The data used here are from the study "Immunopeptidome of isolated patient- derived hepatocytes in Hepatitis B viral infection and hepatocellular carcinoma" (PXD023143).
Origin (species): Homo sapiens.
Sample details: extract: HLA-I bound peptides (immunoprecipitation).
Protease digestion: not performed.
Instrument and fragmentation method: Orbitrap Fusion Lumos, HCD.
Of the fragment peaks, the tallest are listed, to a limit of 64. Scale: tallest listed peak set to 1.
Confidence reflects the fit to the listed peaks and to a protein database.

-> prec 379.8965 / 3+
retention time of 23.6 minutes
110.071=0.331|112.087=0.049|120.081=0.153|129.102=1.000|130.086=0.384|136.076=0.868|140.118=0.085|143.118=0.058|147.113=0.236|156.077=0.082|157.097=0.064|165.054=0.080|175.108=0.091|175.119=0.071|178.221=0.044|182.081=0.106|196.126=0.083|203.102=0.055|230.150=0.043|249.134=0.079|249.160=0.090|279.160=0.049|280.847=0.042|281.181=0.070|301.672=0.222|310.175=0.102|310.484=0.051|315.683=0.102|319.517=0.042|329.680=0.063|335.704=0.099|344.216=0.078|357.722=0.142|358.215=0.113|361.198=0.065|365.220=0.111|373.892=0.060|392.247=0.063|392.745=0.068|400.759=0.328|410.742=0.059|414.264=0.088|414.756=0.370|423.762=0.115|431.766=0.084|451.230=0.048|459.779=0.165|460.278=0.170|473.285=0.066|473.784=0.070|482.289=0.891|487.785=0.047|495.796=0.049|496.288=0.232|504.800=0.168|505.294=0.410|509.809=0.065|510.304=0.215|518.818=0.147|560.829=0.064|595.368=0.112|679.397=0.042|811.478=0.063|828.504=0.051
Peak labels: 147.11 is y1, 310.18 is y2, 518.82 is y8^2, 203.10 is b2, 301.67 is b5^2, 358.22 is b6^2, 828.50 is b7, 414.76 is b7^2, 496.29 is b8^2, 129.10 is y1-H2O, 130.09 is y1-NH3, 459.78 is y7-NH3^2, 509.81 is y8-H2O^2, 510.30 is y8-NH3^2, 811.48 is b7-NH3, 175.11 is a2, 373.89 is precursor-H2O^3, 112.09 is imm. R-NH3, 136.08 is imm. Y, 460.28 is y7-NH3^2 iso1
ID: TTSRRILYK [secure, 99%]
Modifications: none | Chemical formula: C50H88N16O14 | Calculated monoisotopic mass: 1136.6666 Da | Mass error: +0.9 ppm | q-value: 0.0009 | Source protein: U5 small nuclear ribonucleoprotein 40 kDa protein (SNRNP40, Q96DI7) | Taxon: Homo sapiens | Precursor neutral mass: 1136.668 Da | Order taken from the database: S3-R5